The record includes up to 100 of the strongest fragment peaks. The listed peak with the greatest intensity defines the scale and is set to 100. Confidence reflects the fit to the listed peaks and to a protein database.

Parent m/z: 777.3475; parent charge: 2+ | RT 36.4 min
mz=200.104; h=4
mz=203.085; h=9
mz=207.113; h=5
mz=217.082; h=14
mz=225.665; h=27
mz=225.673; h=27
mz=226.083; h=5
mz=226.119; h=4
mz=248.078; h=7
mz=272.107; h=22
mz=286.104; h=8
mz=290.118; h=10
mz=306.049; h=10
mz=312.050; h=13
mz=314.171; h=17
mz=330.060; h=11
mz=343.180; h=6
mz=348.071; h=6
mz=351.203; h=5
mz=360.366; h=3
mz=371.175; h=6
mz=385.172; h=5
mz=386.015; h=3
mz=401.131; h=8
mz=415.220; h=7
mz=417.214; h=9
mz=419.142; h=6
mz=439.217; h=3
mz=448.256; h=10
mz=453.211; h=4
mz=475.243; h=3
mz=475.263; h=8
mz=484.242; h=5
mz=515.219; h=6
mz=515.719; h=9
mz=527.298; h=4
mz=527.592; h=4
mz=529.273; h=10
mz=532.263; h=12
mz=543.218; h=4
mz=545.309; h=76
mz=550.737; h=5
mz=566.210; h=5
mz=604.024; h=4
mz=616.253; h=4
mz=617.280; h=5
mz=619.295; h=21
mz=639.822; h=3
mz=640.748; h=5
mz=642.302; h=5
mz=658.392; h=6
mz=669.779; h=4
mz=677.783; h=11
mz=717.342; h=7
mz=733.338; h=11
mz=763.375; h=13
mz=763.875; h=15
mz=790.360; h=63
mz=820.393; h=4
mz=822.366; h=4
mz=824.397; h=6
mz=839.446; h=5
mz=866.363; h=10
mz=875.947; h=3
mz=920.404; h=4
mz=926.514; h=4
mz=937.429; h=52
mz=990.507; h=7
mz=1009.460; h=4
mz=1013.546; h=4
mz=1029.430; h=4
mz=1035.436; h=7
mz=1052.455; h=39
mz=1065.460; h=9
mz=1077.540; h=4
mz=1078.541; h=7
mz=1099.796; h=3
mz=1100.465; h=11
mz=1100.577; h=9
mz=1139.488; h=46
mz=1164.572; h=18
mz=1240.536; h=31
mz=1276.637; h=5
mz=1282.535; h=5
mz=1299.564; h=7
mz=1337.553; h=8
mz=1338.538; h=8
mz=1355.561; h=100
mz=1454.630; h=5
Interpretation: VVDTSDFGNSGNWR
Confidence in the match: probable
Not ruled out: n/a
Mods: none
Monoisotopic mass: 1552.6906 Da
Share of listed intensity explained: 45%
Backbone bonds with an ion: 11 of 13
Termini: one end was not made by the enzyme
Marked peaks:
  217.082 DT internal
  314.171 b3
  415.220 b4
  419.142 DTSD internal
  475.243 y3
  484.242 b5-H2O
  532.263 y4
  617.280 b6
  619.295 y5
  733.338 y6
  790.360 y7
  920.404 y8-NH3
  937.429 y8
  1035.436 y9-NH3
  1052.455 y9
  1139.488 y10
  1240.536 y11
  1337.553 y12-H2O
  1338.538 y12-NH3
  1355.561 y12
  1454.630 y13

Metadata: For digestion, trypsin was used. Instrument: Orbitrap Exploris 480, HCD.